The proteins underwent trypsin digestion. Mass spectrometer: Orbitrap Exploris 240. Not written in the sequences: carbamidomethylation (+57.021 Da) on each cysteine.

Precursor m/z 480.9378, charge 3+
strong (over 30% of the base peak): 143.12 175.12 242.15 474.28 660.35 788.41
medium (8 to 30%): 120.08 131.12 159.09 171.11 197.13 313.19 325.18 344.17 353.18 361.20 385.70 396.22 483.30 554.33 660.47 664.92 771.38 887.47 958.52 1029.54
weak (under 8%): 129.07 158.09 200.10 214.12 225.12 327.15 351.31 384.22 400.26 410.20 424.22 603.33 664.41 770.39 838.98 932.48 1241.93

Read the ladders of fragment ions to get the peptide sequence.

The precursor appears at m/z 480.9378 with charge 3+; its neutral mass is 1439.792 Da.

Series: y; read from: C-terminus; start: water plus a proton (19.018):
y1 175.12: +156.10 = R
y2 361.20: +186.08 = W
y3 474.28: +113.08 = L/I
y4 603.33: +129.05 = E
y5 660.35: +57.02 = G
y6 788.41: +128.06 = Q
y7 887.47: +99.06 = V
y8 958.52: +71.05 = A
y9 1029.54: +71.02 = A
Taking the last y ion from MH+ leaves 411.26 = unidentified residues

b ladder, read from the N-terminal end, beginning with a proton (1.007):
b2 171.11: +170.10 = a gap that could be A + V, or G + L/I
b ion 483.30: +312.19 = maybe R + R
b ion 554.33: +71.03 = A

From b 171.11, y 1029.54 and the neutral mass: 241.16 = a gap that could be L/I + Q

That gives [gap 170.10][gap 241.16]AAVQGELWR; these steps do not settle the rest. Any L could be I.

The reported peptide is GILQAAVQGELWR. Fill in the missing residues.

170.10: GI, 170.106 by calculation
241.16: LQ, 241.143 by calculation
Peptide mass: 1439.788 Da (calculated).

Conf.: confident
Peak identities: [(175.12, "y1"), (361.20, "y2"), (474.28, "y3"), (603.33, "y4"), (660.35, "y5"), (788.41, "y6"), (887.47, "y7"), (958.52, "y8"), (1029.54, "y9"), (171.11, "b2"), (483.30, "b5"), (554.33, "b6"), (158.09, "y1-NH3"), (344.17, "y2-NH3"), (770.39, "y6-H2O"), (771.38, "y6-NH3"), (385.70, "y6-H2O^2+"), (143.12, "a2"), (200.10, "int QA"), (242.15, "int LQ"), (313.19, "int LQA"), (159.09, "W immonium")]